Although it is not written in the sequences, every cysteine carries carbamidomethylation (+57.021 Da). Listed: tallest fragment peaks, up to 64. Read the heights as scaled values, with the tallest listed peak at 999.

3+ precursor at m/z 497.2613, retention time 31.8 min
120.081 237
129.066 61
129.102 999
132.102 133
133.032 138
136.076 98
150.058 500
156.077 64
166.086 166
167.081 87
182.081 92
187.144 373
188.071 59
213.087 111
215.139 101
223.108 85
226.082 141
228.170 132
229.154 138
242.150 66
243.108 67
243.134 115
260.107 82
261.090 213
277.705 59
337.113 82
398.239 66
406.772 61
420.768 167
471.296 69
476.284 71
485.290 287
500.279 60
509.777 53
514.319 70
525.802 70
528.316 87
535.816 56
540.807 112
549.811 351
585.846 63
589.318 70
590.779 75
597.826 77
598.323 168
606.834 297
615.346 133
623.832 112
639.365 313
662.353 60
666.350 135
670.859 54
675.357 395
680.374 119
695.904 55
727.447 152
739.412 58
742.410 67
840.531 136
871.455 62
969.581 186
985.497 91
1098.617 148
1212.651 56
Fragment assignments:
150.058  y1
228.170  b2
727.447  b6
840.531  b7
420.768  b7(2+)
969.581  b8
485.290  b8(2+)
1098.617  b9
549.811  b9(2+)
1212.651  b10
606.834  b10(2+)
670.859  b11(2+)
260.107  y2-H2O
261.090  y2-NH3
476.284  b8-H2O(2+)
540.807  b9-H2O(2+)
597.826  b10-H2O(2+)
598.323  b10-NH3(2+)
662.353  b11-NH3(2+)
500.279  int(TRLE)
Candidate sequences:
  VKTRLELEENQM (0.99)
Formula: C62H108N18O22S | Theoretical neutral mass: 1488.7606 Da | Matched intensity: 37% | Bonds covered: 7 of 11 | Source protein: ATP-binding cassette sub-family F member 2 (ABCF2, Q9UG63) | Residues: 314-325 | Taxon: Homo sapiens | Neutral mass: 1488.762 Da | Termini: one end was not made by the enzyme | Residues whose order the peaks leave open: V1-K2, T3-E6

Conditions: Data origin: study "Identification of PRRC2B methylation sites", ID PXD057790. Origin (species): Homo sapiens. Conditions of this sample: strain: HEK 293T; extract: chymotrypsin digest. Proteins were proteolysed with chymotrypsin. Spectra were acquired by HCD fragmentation; the instrument was Q Exactive.